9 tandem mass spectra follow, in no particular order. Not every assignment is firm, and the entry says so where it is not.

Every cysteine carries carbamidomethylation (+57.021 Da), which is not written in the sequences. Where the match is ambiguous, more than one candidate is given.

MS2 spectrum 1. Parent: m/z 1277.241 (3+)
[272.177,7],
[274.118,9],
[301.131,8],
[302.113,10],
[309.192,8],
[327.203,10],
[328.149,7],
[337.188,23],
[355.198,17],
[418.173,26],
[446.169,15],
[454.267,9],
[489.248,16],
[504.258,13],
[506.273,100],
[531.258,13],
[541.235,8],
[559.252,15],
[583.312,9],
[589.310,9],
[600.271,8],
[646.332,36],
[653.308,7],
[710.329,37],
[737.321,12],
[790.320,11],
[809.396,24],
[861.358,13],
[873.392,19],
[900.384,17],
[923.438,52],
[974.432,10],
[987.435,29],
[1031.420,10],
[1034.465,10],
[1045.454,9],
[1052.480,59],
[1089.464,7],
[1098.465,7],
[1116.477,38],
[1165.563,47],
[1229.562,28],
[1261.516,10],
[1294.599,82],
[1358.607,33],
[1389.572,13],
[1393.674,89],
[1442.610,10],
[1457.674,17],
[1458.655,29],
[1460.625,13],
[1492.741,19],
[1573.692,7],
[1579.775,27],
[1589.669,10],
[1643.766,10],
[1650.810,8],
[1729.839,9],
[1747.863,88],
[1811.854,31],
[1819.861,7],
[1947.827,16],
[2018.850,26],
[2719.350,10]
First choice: GSDWLGDQDAIHYMTEQAPASVVELENYGM[Oxidation]PFSR, probability 0.90
Annotated peaks:
* 506.273 = y4
* 653.308 = y5
* 710.329 = y6
* 873.392 = y7
* 987.435 = y8
* 1116.477 = y9
* 1229.562 = y10
* 1358.607 = y11
* 1457.674 = y12
* 1643.766 = y14
* 1811.854 = y16
* 446.169 = b4
* 559.252 = b5
* 1589.669 = b14
* 1947.827 = b17
* 2018.850 = b18
* 489.248 = y4-NH3
* 589.310 = y5-CH4SO
* 646.332 = y6-CH4SO
* 809.396 = y7-CH4SO
* 923.438 = y8-CH4SO
* 1052.480 = y9-CH4SO
* 1098.465 = y9-H2O
* 1165.563 = y10-CH4SO
* 1294.599 = y11-CH4SO
* 1393.674 = y12-CH4SO
* 1492.741 = y13-CH4SO
* 1579.775 = y14-CH4SO
* 1650.810 = y15-CH4SO
* 1747.863 = y16-CH4SO
* 541.235 = b5-H2O
* 418.173 = a4
* 531.258 = a5
* 355.198 = int. PASV
* 454.267 = int. PASVV
* 583.312 = int. PASVVE

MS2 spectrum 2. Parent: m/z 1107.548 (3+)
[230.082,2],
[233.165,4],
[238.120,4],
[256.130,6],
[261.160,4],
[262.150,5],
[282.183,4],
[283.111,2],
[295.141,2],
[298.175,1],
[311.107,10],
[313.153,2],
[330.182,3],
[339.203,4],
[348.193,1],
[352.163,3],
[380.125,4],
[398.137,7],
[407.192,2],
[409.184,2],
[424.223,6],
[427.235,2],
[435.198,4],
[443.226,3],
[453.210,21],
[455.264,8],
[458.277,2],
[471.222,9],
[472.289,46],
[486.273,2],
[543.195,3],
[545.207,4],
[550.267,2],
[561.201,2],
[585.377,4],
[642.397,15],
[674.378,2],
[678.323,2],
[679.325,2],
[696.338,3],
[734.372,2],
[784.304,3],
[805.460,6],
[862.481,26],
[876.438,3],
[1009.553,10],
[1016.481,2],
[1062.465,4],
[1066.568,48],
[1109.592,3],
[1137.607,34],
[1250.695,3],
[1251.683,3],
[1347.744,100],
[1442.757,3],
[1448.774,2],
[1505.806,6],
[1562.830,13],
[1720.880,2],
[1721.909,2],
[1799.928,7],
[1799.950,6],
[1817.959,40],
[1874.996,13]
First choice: LFSYM[Oxidation]YSTAPTPQPGTGGTPLAGFGYGLPISR, probability 0.99
Annotated peaks:
* 262.150 = y2
* 472.289 = y4
* 585.377 = y5
* 642.397 = y6
* 805.460 = y7
* 862.481 = y8
* 1009.553 = y9
* 1066.568 = y10
* 1137.607 = y11
* 1250.695 = y12
* 1347.744 = y13
* 674.378 = y13^2
* 1448.774 = y14
* 1505.806 = y15
* 1562.830 = y16
* 1720.880 = y18
* 1817.959 = y19
* 261.160 = b2
* 348.193 = b3
* 455.264 = y4-NH3
* 1799.950 = y19-H2O
* 330.182 = b3-H2O
* 1016.481 = b9-CH4SO
* 1062.465 = b9-H2O
* 233.165 = a2
* 238.120 = int. PGT-H2O
* 256.130 = int. PGT
* 282.183 = int. PLA
* 283.111 = int. YM[Oxidation]-CO
* 298.175 = int. PIS
* 311.107 = int. YM[Oxidation]
* 313.153 = int. PGTG
* 339.203 = int. PLAG
* 398.137 = int. SYM[Oxidation]
* 424.223 = int. PTPQ
* 471.222 = int. PGTGGT
* 486.273 = int. PLAGF
* 545.207 = int. FSYM[Oxidation]
* 561.201 = int. SYM[Oxidation]Y

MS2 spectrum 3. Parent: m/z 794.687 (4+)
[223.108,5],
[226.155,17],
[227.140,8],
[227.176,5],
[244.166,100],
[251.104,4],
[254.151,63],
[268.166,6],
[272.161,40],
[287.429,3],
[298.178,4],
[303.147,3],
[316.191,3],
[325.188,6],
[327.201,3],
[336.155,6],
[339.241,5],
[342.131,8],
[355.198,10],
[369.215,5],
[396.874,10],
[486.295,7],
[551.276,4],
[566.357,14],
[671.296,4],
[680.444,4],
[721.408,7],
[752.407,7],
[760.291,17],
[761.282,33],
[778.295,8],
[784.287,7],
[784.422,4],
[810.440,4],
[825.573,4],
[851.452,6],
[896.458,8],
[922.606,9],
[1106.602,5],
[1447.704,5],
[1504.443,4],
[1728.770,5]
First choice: GITITAYSPLGSPDRPSAKPEDPLLLEIPK, probability 0.60
Annotated peaks:
* 244.166 = y2
* 922.606 = y8
* 272.161 = b3
* 486.295 = b5
* 226.155 = y2-H2O
* 227.140 = y2-NH3
* 339.241 = y3-H2O
* 254.151 = b3-H2O
* 223.108 = int. YS-CO
* 227.176 = int. LL
* 251.104 = int. YS
* 268.166 = int. PLG
* 298.178 = int. SPL
* 336.155 = int. TAY
* 342.131 = int. PED
* 355.198 = int. KPE
* 566.357 = int. PLLLE

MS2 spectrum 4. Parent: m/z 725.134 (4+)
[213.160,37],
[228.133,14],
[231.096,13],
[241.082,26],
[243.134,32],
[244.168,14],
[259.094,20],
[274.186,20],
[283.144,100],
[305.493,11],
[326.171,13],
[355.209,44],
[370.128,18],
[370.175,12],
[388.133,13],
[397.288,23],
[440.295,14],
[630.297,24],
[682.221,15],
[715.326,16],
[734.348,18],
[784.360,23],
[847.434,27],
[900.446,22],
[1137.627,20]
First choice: VLEEELLALKSPSAEDVAGVLESYHAK, probability 0.60
Annotated peaks:
* 355.209 = y3
* 734.348 = y6
* 847.434 = y7
* 213.160 = b2
* 228.133 = int. VAG
* 370.128 = int. EEE-H2O
* 388.133 = int. EEE

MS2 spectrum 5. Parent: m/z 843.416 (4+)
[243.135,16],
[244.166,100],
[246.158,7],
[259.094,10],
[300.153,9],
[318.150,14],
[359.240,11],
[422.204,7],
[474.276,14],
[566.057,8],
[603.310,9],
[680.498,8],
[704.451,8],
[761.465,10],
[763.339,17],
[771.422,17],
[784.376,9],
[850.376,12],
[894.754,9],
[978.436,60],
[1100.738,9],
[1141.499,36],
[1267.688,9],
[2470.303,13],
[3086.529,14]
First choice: VLGAHILGPGAGEM[Oxidation]VNEAALALEYGASCEDIAR, probability 0.90
Annotated peaks:
* 246.158 = y2
* 359.240 = y3
* 474.276 = y4
* 603.310 = y5
* 763.339 = y6
* 850.376 = y7
* 978.436 = y9
* 1141.499 = y10
* 784.376 = y14^2
* 704.451 = b7
* 761.465 = b8
* 243.135 = int. LE

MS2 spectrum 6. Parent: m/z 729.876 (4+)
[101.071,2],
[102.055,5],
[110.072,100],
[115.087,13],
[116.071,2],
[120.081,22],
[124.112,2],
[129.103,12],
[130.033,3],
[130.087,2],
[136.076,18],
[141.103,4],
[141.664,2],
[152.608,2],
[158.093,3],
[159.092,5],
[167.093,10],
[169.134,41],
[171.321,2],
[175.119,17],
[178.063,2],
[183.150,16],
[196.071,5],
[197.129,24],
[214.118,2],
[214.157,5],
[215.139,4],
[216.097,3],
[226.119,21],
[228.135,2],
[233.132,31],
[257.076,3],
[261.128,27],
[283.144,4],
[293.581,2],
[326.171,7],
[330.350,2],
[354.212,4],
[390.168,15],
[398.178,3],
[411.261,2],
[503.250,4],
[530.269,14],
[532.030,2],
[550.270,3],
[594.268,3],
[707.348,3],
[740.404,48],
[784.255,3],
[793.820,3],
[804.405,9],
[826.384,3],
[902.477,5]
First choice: M[Oxidation]LEIDPQKVNIHGGAVSLGHPIGM[Oxidation]SGAR, probability 0.90
Annotated peaks:
* 175.119 = y1
* 594.268 = y6
* 707.348 = y7
* 804.405 = y8
* 261.128 = b2
* 390.168 = b3
* 503.250 = b4
* 158.093 = y1-NH3
* 530.269 = y6-CH4SO
* 740.404 = y8-CH4SO
* 197.129 = b2-CH4SO
* 326.171 = b3-CH4SO
* 233.132 = a2
* 216.097 = int. SGA
* 228.135 = int. GAV
* 354.212 = int. PQK
* 101.071 = Imm-Q
* 102.055 = Imm-E
* 110.072 = Imm-H

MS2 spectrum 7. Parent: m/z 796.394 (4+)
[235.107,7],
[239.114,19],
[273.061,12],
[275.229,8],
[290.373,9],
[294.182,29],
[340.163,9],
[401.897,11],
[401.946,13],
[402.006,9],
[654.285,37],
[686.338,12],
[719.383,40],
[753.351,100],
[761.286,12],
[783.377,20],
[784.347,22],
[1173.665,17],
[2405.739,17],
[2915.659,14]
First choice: THTQDAVPLTLGQEFSGYVQQVQYAM[Oxidation]VR, probability 0.60
Annotated peaks:
* 783.377 = y6
* 239.114 = b2
* 340.163 = b3
* 654.285 = b6
* 753.351 = b7
* 719.383 = y6-CH4SO
* 235.107 = int. FS

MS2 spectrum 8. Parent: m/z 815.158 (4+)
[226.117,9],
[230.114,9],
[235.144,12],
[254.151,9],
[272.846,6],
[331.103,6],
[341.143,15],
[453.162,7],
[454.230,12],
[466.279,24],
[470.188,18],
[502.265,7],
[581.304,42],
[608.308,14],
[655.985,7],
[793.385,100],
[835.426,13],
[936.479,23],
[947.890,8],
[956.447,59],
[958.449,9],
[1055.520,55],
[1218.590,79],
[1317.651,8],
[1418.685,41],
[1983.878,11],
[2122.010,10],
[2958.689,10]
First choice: DPQEPIM[Oxidation]KEEIFGPVLTVYVYPDDKYR, probability 0.90
Annotated peaks:
* 466.279 = y3
* 581.304 = y4
* 793.385 = y6
* 956.447 = y7
* 1055.520 = y8
* 1218.590 = y9
* 1317.651 = y10
* 1418.685 = y11
* 341.143 = b3
* 470.188 = b4
* 453.162 = b4-NH3
* 226.117 = int. PQ
* 254.151 = int. GPV

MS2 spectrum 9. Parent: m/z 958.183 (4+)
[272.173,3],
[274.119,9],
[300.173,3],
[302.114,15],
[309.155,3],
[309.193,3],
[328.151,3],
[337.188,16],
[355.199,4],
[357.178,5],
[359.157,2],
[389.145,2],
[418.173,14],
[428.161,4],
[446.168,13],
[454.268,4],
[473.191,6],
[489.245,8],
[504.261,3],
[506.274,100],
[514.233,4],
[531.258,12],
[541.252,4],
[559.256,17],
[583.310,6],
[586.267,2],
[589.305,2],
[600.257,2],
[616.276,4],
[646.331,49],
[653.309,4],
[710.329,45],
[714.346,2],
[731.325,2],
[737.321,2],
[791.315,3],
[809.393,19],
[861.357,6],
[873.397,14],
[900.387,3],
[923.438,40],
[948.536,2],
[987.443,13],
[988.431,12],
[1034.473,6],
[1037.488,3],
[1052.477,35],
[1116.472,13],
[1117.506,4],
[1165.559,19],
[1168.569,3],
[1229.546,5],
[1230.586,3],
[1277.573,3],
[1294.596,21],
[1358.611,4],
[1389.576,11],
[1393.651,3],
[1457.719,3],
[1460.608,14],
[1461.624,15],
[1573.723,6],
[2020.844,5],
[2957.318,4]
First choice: GSDWLGDQDAIHYMTEQAPASVVELENYGM[Oxidation]PFSR, probability 0.90
Annotated peaks:
* 506.274 = y4
* 653.309 = y5
* 710.329 = y6
* 873.397 = y7
* 987.443 = y8
* 1116.472 = y9
* 1229.546 = y10
* 1358.611 = y11
* 446.168 = b4
* 559.256 = b5
* 616.276 = b6
* 2957.318 = b27
* 489.245 = y4-NH3
* 646.331 = y6-CH4SO
* 809.393 = y7-CH4SO
* 923.438 = y8-CH4SO
* 1052.477 = y9-CH4SO
* 1165.559 = y10-CH4SO
* 428.161 = b4-H2O
* 1277.573 = b12-H2O
* 418.173 = a4
* 531.258 = a5
* 355.199 = int. PASV
* 357.178 = int. LEN
* 359.157 = int. TEQ
* 389.145 = int. SDW
* 454.268 = int. PASVV
* 583.310 = int. PASVVE

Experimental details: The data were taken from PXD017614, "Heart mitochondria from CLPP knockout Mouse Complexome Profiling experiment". Taxon: Mus musculus. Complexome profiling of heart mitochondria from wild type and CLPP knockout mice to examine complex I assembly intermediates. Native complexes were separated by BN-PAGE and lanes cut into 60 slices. Proteolysis was carried out with trypsin. Spectrometer: Q Exactive. These are deconvoluted peaks, so an ion of higher charge, the precursor included, can appear at its 1+ m/z.